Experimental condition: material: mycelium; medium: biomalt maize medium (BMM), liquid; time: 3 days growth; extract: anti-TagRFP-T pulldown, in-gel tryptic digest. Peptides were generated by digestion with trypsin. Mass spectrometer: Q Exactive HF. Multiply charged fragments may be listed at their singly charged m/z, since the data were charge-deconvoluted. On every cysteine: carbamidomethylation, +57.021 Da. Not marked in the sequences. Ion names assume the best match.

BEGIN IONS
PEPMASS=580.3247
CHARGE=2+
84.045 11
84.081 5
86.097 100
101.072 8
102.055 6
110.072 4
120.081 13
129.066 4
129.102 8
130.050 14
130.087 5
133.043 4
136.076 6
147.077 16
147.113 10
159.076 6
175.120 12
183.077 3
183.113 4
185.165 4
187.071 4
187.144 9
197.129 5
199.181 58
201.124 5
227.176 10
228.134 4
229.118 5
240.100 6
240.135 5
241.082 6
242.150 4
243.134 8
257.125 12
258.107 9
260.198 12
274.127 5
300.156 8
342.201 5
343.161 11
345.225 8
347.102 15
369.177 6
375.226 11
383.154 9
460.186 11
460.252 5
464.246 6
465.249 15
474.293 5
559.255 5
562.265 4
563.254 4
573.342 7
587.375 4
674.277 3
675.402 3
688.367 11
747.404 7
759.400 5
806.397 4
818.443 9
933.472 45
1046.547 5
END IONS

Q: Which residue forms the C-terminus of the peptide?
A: K = lysine.

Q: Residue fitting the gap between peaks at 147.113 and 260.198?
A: The interval measures 113.085 and matches leucine or isoleucine (L/I), residue mass 113.084.

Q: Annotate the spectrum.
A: K-NH3 immonium 84.081, L/I immonium 86.097, y1-H2O 129.102, y1-NH3 130.087, C(cam) immonium 133.043, y1 147.113, int(DA-CO) 159.076, int(DA) 187.071, a2 199.181, int(ID-CO) 201.124, b2 227.176, int(ID) 229.118, y2 260.198, int(IDA) 300.156, b3 342.201, int(DAC) 347.102, y3 375.226, int(IDAC) 460.186, y4 474.293, y5 587.375, y6 747.404, y7 818.443, y8 933.472, y9 1046.547

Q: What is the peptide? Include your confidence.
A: LIDACLVDLK
P(correct): 99%

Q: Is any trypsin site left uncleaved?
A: Count: 0.

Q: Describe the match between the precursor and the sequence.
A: The m/z calculates to 580.3232, so the error is +2.6 ppm.